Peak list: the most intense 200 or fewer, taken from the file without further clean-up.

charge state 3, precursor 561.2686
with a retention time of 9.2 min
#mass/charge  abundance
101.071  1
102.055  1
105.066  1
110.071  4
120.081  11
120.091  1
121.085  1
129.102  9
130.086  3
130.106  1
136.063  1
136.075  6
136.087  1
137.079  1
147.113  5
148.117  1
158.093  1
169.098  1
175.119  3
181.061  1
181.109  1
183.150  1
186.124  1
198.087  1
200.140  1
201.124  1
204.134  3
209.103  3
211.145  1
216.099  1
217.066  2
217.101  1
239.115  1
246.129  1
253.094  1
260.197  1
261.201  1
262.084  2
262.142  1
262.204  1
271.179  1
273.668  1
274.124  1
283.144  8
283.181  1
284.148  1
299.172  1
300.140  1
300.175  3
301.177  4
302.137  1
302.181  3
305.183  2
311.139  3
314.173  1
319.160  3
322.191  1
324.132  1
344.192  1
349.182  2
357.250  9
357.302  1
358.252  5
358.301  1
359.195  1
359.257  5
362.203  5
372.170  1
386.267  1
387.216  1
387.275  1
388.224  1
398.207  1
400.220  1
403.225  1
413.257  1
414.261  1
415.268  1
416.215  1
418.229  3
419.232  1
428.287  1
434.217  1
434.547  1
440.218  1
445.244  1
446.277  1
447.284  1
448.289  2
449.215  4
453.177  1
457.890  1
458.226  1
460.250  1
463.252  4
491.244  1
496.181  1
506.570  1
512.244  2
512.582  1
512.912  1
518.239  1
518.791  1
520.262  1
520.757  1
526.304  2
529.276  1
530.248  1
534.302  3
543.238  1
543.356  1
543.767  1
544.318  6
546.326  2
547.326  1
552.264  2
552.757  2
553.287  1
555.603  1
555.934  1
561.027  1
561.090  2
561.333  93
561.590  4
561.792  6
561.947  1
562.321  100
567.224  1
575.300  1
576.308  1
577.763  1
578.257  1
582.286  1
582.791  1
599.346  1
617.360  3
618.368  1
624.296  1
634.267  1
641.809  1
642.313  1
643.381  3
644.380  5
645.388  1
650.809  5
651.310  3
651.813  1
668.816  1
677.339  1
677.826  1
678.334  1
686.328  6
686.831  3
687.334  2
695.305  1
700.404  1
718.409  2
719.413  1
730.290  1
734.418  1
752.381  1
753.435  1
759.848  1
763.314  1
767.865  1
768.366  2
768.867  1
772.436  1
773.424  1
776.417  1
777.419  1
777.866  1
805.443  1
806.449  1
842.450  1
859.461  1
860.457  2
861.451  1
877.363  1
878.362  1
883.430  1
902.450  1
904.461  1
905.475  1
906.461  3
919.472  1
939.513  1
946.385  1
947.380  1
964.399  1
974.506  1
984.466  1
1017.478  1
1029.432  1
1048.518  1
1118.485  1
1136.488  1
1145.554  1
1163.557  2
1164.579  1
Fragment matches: E immonium 102.055, H immonium 110.071, F immonium 120.081, F immonium isotope 121.085, y1-H2O 129.102, y1-NH3 130.086, y1-H2O isotope 130.106, Y immonium 136.075, Y immonium isotope 137.079, y1 147.113, y1 isotope 148.117, y2 262.142, y5²⁺ 273.668, a2 283.144, a2 isotope 284.148, y6-H2O²⁺ 300.175, y3-NH3 302.137, b2 311.139, y3 319.160, int(AHD) 324.132, y4-H2O 400.220, y8²⁺ 403.225, y4 418.229, y4 isotope 419.232, y13³⁺ 457.890, y13³⁺ isotope 458.226, y9²⁺ 460.250, int(HDEN) 496.181, y14³⁺ 512.244, y14³⁺ isotope 512.582, y14³⁺ 2nd isotope 512.912, y5 546.326, y5 isotope 547.326, y11²⁺ 582.286, y11²⁺ isotope 582.791, y6-H2O 599.346, y6 617.360, y6 isotope 618.368, b5 634.267, y12-H2O²⁺ 641.809, y12-H2O²⁺ isotope 642.313, y12²⁺ 650.809, y12²⁺ isotope 651.310, y12²⁺ 2nd isotope 651.813, y13-NH3²⁺ 677.826, y13-NH3²⁺ isotope 678.334, y13²⁺ 686.328, y13²⁺ isotope 686.831, y13²⁺ 2nd isotope 687.334, y7-H2O 700.404, y7 718.409, y7 isotope 719.413, b6 763.314, y14²⁺ 767.865, y14²⁺ isotope 768.366, y14²⁺ 2nd isotope 768.867, y8 805.443, y8 isotope 806.449, b7 877.363, b7 isotope 878.362, y9-NH3 902.450, y9 919.472, b8-H2O 946.385, b8-H2O isotope 947.380, y10 1048.518, y11-H2O 1145.554, y11 1163.557
What it could be:
* FYAHDENSTAKVGDK, probability 0.99
Modified residues: none | Elemental formula: C73H108N20O26 | Theoretical neutral mass: 1680.7744 Da | Explained intensity: 25% | Backbone bonds with an ion: 14 of 14 | Source protein: Small ribosomal subunit protein uS17 (rpsQ, B2UMT0) | Residues: 53-67 | Species: Akkermansia muciniphila | Precursor neutral mass: 1680.784 Da | Order taken from the database: none

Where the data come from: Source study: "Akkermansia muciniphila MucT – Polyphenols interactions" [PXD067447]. Source species: Akkermansia muciniphila ATCC BAA-835. Enzyme: trypsin. Spectra from Orbitrap Exploris 480, fragmentation method HCD.